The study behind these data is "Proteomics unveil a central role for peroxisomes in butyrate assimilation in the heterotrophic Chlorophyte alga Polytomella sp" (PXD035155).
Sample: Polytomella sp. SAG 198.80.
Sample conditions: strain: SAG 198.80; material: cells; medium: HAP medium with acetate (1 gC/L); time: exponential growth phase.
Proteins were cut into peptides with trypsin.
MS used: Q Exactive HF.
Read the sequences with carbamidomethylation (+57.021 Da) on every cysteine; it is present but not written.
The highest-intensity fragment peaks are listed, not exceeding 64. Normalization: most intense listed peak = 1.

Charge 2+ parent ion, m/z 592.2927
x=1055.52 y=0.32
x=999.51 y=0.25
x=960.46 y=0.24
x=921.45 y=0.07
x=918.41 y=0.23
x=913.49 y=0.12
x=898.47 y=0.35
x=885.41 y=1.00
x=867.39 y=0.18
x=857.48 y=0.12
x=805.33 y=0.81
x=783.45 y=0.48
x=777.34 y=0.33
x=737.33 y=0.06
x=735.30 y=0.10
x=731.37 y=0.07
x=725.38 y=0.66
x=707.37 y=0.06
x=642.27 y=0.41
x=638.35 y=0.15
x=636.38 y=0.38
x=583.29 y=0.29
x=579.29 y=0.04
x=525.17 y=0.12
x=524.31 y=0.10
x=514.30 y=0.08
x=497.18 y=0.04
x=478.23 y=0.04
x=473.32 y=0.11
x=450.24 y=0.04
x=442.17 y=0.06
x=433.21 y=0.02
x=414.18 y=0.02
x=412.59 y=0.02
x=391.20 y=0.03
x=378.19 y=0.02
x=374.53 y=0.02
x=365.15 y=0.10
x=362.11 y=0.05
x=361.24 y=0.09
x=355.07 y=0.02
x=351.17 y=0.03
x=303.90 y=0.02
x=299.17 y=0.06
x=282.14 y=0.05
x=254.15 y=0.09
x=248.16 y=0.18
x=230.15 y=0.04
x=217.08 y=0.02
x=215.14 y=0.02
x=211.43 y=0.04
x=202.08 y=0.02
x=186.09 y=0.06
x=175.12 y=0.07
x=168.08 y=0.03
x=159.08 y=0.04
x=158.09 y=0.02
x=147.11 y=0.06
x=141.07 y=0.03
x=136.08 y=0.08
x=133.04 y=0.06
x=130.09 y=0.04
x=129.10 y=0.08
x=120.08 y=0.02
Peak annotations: 147.11 = y1 +K, 248.16 = y2 +T, 361.24 = y3 +L, 524.31 = y4 +Y, 638.35 = y5 +N, 725.38 = y6 +S, 885.41 = y7 +C, 1055.52 = y9 +GI, 186.09 = b2 +QG, 299.17 = b3 +I, 129.10 = y1-H2O, 130.09 = y1-NH3, 230.15 = y2-H2O, 707.37 = y6-H2O, 867.39 = y7-H2O, 168.08 = b2-H2O, 282.14 = b3-NH3, 442.17 = b4-NH3, 642.27 = b6-H2O, 805.33 = b7-H2O, 918.41 = b8-H2O, 158.09 = a2, 583.29 = parent-H2O++, 202.08 = internal SN, 215.14 = internal LT, 362.11 = internal CSN, 365.15 = internal SNY, 391.20 = internal NYL, 478.23 = internal SNYL, 525.17 = internal CSNY, 133.04 = Imm-C(cam), 136.08 = Imm-Y
Candidates:
- QGICSNYLTK - 99%
Modifications: only the fixed ones
Molecular formula: C50H82N14O17S
Precursor mass error: +0.5 ppm
Bond coverage: 9 of 9
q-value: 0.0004
Measured neutral mass: 1182.571 Da
Stretches of unproven order: none